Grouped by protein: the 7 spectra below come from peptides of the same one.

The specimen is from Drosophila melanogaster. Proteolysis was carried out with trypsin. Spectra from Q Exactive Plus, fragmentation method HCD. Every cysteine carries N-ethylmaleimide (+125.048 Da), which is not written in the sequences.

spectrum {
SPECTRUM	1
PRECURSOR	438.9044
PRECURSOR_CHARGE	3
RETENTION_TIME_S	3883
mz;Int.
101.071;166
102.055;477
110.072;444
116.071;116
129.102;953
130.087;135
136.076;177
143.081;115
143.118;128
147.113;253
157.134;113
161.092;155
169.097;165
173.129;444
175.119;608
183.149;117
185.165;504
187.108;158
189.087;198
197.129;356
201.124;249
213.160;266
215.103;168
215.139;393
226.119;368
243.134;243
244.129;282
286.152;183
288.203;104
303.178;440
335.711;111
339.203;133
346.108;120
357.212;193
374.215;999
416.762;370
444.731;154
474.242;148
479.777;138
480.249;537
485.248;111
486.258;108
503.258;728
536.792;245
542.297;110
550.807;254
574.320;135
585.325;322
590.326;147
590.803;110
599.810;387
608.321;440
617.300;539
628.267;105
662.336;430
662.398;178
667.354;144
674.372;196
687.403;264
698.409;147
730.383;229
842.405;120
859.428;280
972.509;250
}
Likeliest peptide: VDKLELNEAQR
Posterior probability: 99%
Peak labels:
imm(Q)	101.071
imm(E)	102.055
y1	175.119
a2	187.108
b2	215.103
y2-17	286.152
y2	303.178
internal DKL	357.212
y3	374.215
y4-18	485.248
internal DKLE	486.258
y4	503.258
y9-17^2	542.297
y9^2	550.807
b5	585.325
y10-17^2	599.810
y10^2	608.321
y5	617.300
b6	698.409
y6	730.383
y7-17	842.405
y7	859.428
y8	972.509

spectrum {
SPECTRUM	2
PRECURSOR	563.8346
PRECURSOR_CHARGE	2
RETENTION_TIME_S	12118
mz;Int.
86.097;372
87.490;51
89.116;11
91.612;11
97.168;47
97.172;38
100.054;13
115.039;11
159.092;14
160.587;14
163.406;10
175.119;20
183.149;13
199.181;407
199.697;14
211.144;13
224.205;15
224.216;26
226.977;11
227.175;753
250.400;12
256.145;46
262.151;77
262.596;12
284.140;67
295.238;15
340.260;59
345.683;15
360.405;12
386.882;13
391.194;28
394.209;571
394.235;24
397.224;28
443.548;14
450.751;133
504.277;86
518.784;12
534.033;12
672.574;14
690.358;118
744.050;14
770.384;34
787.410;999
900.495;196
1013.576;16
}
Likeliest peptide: LLLPWLESR
Posterior probability: 99%
Peak labels:
imm(L/I)	86.097
imm(W)	159.092
y1	175.119
internal LP-28	183.149
a2	199.181
internal LP	211.144
b2	227.175
internal PW-28	256.145
y2	262.151
internal PW	284.140
b3	340.260
y5^2	345.683
y3	391.194
y6^2	394.209
internal LPW	397.224
y7^2	450.751
y4	504.277
y5	690.358
y6-17	770.384
y6	787.410
y7	900.495
y8	1013.576

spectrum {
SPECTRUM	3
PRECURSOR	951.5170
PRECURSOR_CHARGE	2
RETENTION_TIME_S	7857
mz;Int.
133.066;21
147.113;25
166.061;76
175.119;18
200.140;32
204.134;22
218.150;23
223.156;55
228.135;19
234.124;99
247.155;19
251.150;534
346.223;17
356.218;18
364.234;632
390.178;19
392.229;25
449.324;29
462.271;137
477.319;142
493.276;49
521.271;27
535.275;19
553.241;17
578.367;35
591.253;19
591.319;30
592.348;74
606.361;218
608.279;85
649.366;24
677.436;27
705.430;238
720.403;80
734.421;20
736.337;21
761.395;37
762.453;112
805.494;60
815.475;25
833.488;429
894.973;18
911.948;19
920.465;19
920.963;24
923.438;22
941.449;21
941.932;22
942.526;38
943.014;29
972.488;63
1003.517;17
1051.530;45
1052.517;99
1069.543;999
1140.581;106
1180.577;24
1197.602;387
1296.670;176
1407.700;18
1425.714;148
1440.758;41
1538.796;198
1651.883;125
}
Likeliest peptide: LHIIEVGAPPNGNQPFAK
Posterior probability: 99%
Peak labels:
y1	147.113
y2-18	200.140
y2	218.150
a2	223.156
internal VGA	228.135
b2	251.150
b3-18	346.223
internal IIE	356.218
b3	364.234
a4	449.324
y4	462.271
b4	477.319
internal HIIE	493.276
y10^2	535.275
a5	578.367
b12-17^2	591.319
b5	606.361
internal PPNGNQ	608.279
a6	677.436
b6	705.430
y7	761.395
b7	762.453
a8	805.494
b8-18	815.475
b8	833.488
y17^2	894.973
y9	972.488
y10-17	1052.517
y10	1069.543
y11	1140.581
y12-17	1180.577
y12	1197.602
y13	1296.670
y14-18	1407.700
y14	1425.714
b14	1440.758
y15	1538.796
y16	1651.883

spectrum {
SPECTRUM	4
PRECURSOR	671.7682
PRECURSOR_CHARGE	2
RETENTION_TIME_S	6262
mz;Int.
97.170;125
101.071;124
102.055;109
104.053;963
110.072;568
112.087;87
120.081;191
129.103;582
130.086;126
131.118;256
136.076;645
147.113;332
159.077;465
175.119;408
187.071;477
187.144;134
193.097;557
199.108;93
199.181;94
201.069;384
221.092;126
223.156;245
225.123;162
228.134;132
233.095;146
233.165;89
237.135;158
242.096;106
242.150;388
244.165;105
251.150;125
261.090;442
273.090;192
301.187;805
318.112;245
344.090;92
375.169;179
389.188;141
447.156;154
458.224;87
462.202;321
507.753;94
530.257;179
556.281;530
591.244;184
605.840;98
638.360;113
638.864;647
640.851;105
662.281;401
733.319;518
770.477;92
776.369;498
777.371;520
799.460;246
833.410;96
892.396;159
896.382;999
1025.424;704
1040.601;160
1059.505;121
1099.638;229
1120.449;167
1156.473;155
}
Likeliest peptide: DAMEYAAESCK
Posterior probability: 99%
Peak labels:
imm(E)	102.055
imm(M)	104.053
y1-18	129.103
y1-17	130.086
imm(Y)	136.076
y1	147.113
a2	159.077
b2	187.071
b3	318.112
y2	375.169
b4	447.156
y3	462.202
y4	591.244
y5	662.281
y6	733.319
y7	896.382
y8	1025.424
y9	1156.473

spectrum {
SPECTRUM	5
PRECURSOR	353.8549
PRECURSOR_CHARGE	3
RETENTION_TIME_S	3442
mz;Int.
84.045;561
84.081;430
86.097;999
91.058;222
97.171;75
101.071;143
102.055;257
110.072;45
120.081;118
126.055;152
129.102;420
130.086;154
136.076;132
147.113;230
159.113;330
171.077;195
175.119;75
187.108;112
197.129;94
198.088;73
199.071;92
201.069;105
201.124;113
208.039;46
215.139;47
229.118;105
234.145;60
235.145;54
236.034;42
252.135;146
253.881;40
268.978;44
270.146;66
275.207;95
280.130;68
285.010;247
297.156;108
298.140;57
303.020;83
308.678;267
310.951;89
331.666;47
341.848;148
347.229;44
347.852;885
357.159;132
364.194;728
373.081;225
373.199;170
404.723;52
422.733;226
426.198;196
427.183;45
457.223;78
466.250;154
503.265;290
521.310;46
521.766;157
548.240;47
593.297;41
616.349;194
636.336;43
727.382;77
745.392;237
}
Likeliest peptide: QSVELCKK
Posterior probability: 99%
Peak labels:
imm(E-18)	84.045
imm(K-17)	84.081
imm(L/I)	86.097
a1	101.071
imm(E)	102.055
y1-18	129.102
y1-17	130.086
y1	147.113
internal SV-28	159.113
internal SV	187.108
b2-18	198.088
b2-17	199.071
internal VE-28	201.124
internal VE	229.118
y3^2	252.135
y2	275.207
b3-18	297.156
b3-17	298.140
y4^2	308.678
precursor-18^3	347.852
internal CK	357.159
y5-18^2	364.194
y5^2	373.199
y6^2	422.733
b4-18	426.198
b4-17	427.183
b7^2	457.223
y7^2	466.250
y3	503.265
y4	616.349
y5-18	727.382
y5	745.392

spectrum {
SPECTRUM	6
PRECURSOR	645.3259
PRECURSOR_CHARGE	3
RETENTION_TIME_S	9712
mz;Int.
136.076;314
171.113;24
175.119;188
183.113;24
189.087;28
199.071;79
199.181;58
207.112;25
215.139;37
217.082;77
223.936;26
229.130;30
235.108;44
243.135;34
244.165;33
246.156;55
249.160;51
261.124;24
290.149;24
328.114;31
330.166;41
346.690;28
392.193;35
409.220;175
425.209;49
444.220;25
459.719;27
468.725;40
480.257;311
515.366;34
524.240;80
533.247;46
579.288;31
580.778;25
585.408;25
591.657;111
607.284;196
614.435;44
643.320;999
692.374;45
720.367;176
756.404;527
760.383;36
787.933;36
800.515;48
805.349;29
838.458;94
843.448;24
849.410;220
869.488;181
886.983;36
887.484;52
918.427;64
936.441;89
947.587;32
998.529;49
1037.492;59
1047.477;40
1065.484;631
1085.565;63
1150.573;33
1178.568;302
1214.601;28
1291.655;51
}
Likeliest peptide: ARESYIESELIYAYAR
Posterior probability: 99%
Peak labels:
imm(Y)	136.076
y1	175.119
internal ES-28	189.087
internal ES-18	199.071
internal YA-28	207.112
internal IE-28	215.139
internal ES	217.082
y2-17	229.130
internal YA	235.108
internal IE	243.135
y2	246.156
internal IES	330.166
y3-17	392.193
y3	409.220
b7^2	425.209
b4	444.220
b8-18^2	459.719
b8^2	468.725
y4	480.257
b9-18^2	524.240
b9^2	533.247
a5	579.288
b10-18^2	580.778
b5	607.284
y5	643.320
a6	692.374
b6	720.367
y6	756.404
b7	849.410
y7	869.488
b8-18	918.427
b8	936.441
y8	998.529
a9	1037.492
b9-18	1047.477
b9	1065.484
y9	1085.565
a10	1150.573
b10	1178.568
y10	1214.601
b11	1291.655
Apparently also in the isolation window: YPTSQFHQFWVVLKR, 3+, precursor 646.01. Ions: b2 261.124, y4 515.366, y5 614.435, y6 800.515, y7 947.587

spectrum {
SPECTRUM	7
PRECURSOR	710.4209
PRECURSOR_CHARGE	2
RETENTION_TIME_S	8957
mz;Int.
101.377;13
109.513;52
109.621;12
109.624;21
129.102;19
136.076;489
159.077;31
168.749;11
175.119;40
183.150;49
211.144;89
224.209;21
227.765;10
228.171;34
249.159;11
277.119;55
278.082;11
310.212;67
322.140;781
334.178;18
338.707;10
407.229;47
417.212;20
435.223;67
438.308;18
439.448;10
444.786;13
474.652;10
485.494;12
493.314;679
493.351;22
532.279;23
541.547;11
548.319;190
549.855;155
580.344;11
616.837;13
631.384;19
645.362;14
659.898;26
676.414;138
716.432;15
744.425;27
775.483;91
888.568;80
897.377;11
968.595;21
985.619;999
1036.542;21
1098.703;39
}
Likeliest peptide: TGYLPLVKPYLR
Posterior probability: 99%
Peak labels:
imm(Y)	136.076
b2	159.077
y1	175.119
internal LP-28	183.150
internal LP	211.144
internal VK	228.171
internal PLV	310.212
b3	322.140
internal GYL	334.178
a4	407.229
b4-18	417.212
b4	435.223
internal PLVK	438.308
y7^2	444.786
y8^2	493.314
b5	532.279
y4	548.319
y9^2	549.855
y10^2	631.384
b6	645.362
y11^2	659.898
y5	676.414
a7	716.432
b7	744.425
y6	775.483
y7	888.568
y8-17	968.595
y8	985.619
y9	1098.703

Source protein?
Clathrin heavy chain (Chc, P29742).